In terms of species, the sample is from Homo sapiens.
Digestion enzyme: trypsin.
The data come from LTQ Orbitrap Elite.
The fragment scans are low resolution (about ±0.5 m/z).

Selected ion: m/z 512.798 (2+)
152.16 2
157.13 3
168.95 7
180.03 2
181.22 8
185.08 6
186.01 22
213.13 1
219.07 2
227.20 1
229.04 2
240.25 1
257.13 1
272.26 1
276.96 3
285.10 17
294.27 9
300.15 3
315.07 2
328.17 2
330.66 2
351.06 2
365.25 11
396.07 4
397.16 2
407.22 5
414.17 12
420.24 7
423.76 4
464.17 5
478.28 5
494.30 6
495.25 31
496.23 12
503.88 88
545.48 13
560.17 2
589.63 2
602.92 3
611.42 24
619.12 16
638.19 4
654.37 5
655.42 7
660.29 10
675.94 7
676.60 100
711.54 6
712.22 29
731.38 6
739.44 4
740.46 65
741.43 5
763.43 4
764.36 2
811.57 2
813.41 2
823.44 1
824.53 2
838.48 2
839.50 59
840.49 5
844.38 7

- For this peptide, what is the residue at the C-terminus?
  R = arginine.

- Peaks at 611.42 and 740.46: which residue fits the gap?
  With a residue mass of 129.04, glutamate (E) matches the gap of 129.04.

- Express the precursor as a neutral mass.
  The calculation (m/z − 1.00728) × 2 returns 1023.581 Da.

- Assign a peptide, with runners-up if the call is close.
  #1 GQVEVFALR[+6.0201] - secure, 99%

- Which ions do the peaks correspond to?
  503.88 [precursor-18^2], 740.46 [y6], 839.50 [y7], 495.25 [b5-18 or y4-17], 611.42 [y5], 186.01 [b2], 285.10 [b3], 414.17 [b4], 365.25 [y3], 660.29 [b6], 294.27 [y2], 181.22 [y1], 844.38 [b8], 420.24 [y7^2], 494.30 [y4-18], 731.38 [b7], 741.43 [y6 iso1], 840.49 [y7 iso1], 257.13 [a3]

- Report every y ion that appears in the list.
  y1, y2, y3, y5, y6 and y7.